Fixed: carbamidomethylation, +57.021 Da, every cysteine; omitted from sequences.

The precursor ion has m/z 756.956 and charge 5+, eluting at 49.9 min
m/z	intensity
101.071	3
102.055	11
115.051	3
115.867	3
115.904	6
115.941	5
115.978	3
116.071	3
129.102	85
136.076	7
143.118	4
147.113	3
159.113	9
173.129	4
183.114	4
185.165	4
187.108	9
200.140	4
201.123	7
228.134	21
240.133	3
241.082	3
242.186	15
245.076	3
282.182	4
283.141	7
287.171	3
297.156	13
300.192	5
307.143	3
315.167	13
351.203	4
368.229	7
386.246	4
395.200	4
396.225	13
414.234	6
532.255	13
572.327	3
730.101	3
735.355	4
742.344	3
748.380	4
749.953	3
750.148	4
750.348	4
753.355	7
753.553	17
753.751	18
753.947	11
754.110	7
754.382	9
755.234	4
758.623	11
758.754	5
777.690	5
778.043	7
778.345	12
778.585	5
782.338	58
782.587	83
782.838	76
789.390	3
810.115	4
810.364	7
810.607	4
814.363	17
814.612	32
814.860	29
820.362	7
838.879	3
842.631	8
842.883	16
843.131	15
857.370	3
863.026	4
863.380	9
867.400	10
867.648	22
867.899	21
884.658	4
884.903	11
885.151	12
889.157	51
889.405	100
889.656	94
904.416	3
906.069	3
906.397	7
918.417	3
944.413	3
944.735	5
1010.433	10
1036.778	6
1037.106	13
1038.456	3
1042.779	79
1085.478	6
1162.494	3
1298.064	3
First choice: GGLSVIKPPTDEQQQRPQEEE[+14.0157]EEEEDEKPQCK (10%); or GGLSVIKPPTDEQQQRPQEEEE[+14.0157]EEEDEKPQCK (10%); or GGLSVIKPPTDEQQQRPQEEEEE[+14.0157]EEDEKPQCK (10%); or GGLSVIK[+14.0157]PPTDEQQQRPQEEEEEEEDEKPQCK (10%); or something else (60%)
The doubt is over which residue is modified.
Observed mass: 3779.744 Da
Marked peaks, taking the likeliest candidate:
y1 +K	147.113
y2 +C	307.143
y4 +PQ	532.255
y6 +EK	789.390
y6²⁺	395.200
y7 +D	904.416
y9 +EE	1162.494
y12²⁺ +E[+14.0157]EE	782.338
y19³⁺	820.362
y21³⁺ +EQ	906.069
y22³⁺ +D	944.413
y24³⁺ +PT	1010.433
y25³⁺ +P	1042.779
y26³⁺ +K	1085.478
b2 +GG	115.051
b3 +L	228.134
b4 +S	315.167
b5 +V	414.234
y1-H2O	129.102
b4-H2O	297.156
b5-H2O	396.225
b8-NH3²⁺	368.229
a3	200.140
a4	287.171
precursor-H2O⁵⁺	753.355
precursor-NH3⁵⁺	753.553
internal LSV-H2O	282.182
internal LSV	300.192
Q immonium	101.071
E immonium	102.055
precursor-NH3⁵⁺ M+1	753.751
precursor-NH3⁵⁺ M+2	753.947
y12²⁺ M+1	782.838
y21³⁺ M+1	906.397

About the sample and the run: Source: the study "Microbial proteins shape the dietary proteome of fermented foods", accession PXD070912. Experimental condition: material: tempeh; extract: SDS lysate, S-Trap tryptic peptides. Peptides were generated by digestion with trypsin. Note that the data were acquired on Orbitrap Exploris 480 with HCD fragmentation.